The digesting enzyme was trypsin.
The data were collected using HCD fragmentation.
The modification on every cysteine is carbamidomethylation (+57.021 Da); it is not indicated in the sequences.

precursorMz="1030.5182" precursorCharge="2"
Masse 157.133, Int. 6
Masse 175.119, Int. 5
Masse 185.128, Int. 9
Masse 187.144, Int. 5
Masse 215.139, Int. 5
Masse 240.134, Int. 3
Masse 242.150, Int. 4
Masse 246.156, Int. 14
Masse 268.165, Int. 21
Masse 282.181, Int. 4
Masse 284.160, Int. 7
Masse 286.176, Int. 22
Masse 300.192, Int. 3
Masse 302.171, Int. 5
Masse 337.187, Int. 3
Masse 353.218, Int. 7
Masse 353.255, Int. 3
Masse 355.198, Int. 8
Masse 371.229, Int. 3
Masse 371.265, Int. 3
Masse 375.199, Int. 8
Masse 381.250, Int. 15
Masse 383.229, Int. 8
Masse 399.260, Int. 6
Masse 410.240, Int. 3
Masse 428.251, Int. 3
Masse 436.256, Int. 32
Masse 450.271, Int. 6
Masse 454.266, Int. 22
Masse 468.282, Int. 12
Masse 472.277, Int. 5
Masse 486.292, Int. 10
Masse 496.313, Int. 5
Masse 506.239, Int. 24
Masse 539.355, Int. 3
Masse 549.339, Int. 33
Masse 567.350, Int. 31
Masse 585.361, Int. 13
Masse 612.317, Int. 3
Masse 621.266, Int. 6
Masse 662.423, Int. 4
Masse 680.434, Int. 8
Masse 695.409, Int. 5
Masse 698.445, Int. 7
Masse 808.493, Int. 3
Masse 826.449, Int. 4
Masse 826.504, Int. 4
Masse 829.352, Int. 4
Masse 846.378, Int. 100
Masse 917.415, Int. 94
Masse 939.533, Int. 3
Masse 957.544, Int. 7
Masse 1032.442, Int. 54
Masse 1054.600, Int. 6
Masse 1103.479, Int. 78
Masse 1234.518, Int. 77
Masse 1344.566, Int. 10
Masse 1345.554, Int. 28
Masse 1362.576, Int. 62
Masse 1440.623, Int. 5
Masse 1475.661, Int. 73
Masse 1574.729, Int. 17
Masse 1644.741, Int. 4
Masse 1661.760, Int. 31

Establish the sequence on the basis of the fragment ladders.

Neutral mass 2059.022 Da (precursor m/z 1030.5182, 2+).

From a start of water plus a proton (19.018), the y ions read from the C-terminal end:
y1 175.119: +156.101 = R
y2 246.156: +71.037 = A
y3 375.199: +129.043 = E
y4 506.239: +131.040 = M
y5 621.266: +115.027 = D
y7 846.378: +225.112 = perhaps P + Q (order unknown)
y8 917.415: +71.037 = A
y9 1032.442: +115.027 = D
y10 1103.479: +71.037 = A
y11 1234.518: +131.039 = M
y12 1362.576: +128.058 = Q
y13 1475.661: +113.085 = L/I
y14 1574.729: +99.068 = V
y15 1661.760: +87.031 = S
End of the y ladder to MH+: 398.27 = an unassigned stretch

b series, reading in from the N-terminus, initial value a proton (1.007):
b2 185.128: +184.121 = perhaps A + L/I (order unknown)
b3 286.176: +101.048 = T
b4 399.260: +113.084 = L/I
b5 486.292: +87.032 = S
b6 585.361: +99.069 = V
b7 698.445: +113.084 = L/I
b8 826.504: +128.059 = Q
b9 957.544: +131.040 = M

Combined: [184.121]TLSVLQMADA[225.112]DMEAR. These steps give only the mass of each gap. Mass does not tell L from I, so L stands for either.

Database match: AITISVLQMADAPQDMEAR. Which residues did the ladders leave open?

AI accounts for the 184.121 gap (calc. 184.121).
PQ accounts for the 225.112 gap (calc. 225.111).
Total: 2059.008 Da calculated, 2059.022 Da from the precursor.

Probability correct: 90%
Annotated peaks:
175.119  y1+
246.156  y2+
375.199  y3+
506.239  y4+
621.266  y5+
846.378  y7+
917.415  y8+
1032.442  y9+
1103.479  y10+
1234.518  y11+
1362.576  y12+
1475.661  y13+
1574.729  y14+
1661.760  y15+
185.128  b2+
286.176  b3+
399.260  b4+
486.292  b5+
585.361  b6+
698.445  b7+
826.504  b8+
957.544  b9+
829.352  y7-NH3+
1344.566  y12-H2O+
1345.554  y12-NH3+
1644.741  y15-NH3+
268.165  b3-H2O+
381.250  b4-H2O+
468.282  b5-H2O+
567.350  b6-H2O+
680.434  b7-H2O+
808.493  b8-H2O+
939.533  b9-H2O+
157.133  a2+
371.265  a4+
187.144  IT-CO internal
215.139  IT internal
242.150  LQ internal
282.181  ISV-H2O internal
284.160  TIS-H2O internal
300.192  ISV internal
302.171  TIS internal
428.251  SVLQ internal